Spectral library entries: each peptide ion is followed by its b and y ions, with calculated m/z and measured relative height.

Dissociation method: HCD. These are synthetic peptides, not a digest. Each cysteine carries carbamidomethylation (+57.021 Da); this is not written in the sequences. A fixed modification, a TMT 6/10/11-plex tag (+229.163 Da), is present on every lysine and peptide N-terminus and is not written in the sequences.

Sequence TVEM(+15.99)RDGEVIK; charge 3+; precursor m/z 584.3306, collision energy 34
331.218;0.150(b1) 376.276;0.650(y1) 430.286;0.100(b2) 431.736;0.100(b5^2+) 489.250;0.300(b6^2+) 489.360;0.600(y2) 523.314;0.150(y7^2+) 559.329;1.000(b3) 582.282;0.250(b8^2+) 588.428;0.500(y3)
596.831;0.750(y8^2+) 688.358;0.050(b10^2+) 710.887;0.050(y10^2+) 774.492;0.200(y5) 889.519;0.100(y6)

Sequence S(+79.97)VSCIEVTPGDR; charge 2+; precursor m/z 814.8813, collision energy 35
175.119;1.000(y1) 290.146;0.030(y2) 347.167;0.020(y3) 397.169;0.180(b1) 444.220;0.460(y4) 545.268;0.170(y5) 644.336;0.250(y6) 743.300;0.040(b4) 773.379;0.140(y7) 856.384;0.040(b5)
886.463;0.080(y8) 985.426;0.070(b6) 1046.494;0.060(y9) 1084.495;0.020(b7) 1133.526;0.180(y10) 1232.594;0.110(y11)

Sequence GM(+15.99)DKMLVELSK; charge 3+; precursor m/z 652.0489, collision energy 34
287.192;0.090(b1) 376.276;0.490(y1) 453.760;0.100(b4^2+) 463.308;0.610(y2) 519.280;0.160(b5^2+) 549.254;0.260(b3) 575.822;0.380(b6^2+) 576.392;0.480(y3) 625.356;0.390(b7^2+) 689.877;0.330(b8^2+)
703.446;1.000(y8^2+) 705.434;0.710(y4) 746.419;0.140(b9^2+) 760.960;0.210(y9^2+) 804.503;0.470(y5) 917.587;0.140(y6)

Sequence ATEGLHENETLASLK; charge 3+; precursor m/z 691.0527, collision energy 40
301.207;0.080(b1) 376.276;0.450(y1) 402.255;0.070(b2) 419.735;0.370(b6^2+) 484.256;0.280(b7^2+) 489.360;0.190(y2) 531.298;0.160(b3) 541.277;0.220(b8^2+) 576.392;0.360(y3) 588.319;0.700(b4)
605.799;0.110(b9^2+) 647.429;0.380(y4) 656.323;0.040(b10^2+) 701.403;1.000(b5) 760.513;0.140(y5) 838.462;0.080(b6) 861.561;0.100(y6) 967.505;0.030(b7) 990.603;0.030(y7) 1104.646;0.040(y8)
1233.689;0.020(y9)

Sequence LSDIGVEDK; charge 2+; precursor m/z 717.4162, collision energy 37
343.254;0.290(b1) 376.276;0.700(y1) 430.286;0.120(b2) 491.303;0.220(y2) 545.313;1.000(b3) 620.345;0.190(y3) 658.397;0.160(b4) 715.419;0.270(b5) 719.414;0.060(y4) 776.435;0.290(y5)
814.487;0.140(b6) 889.519;0.300(y6) 943.530;0.110(b7) 1004.546;0.060(y7) 1058.557;0.200(b8) 1091.578;0.180(y8)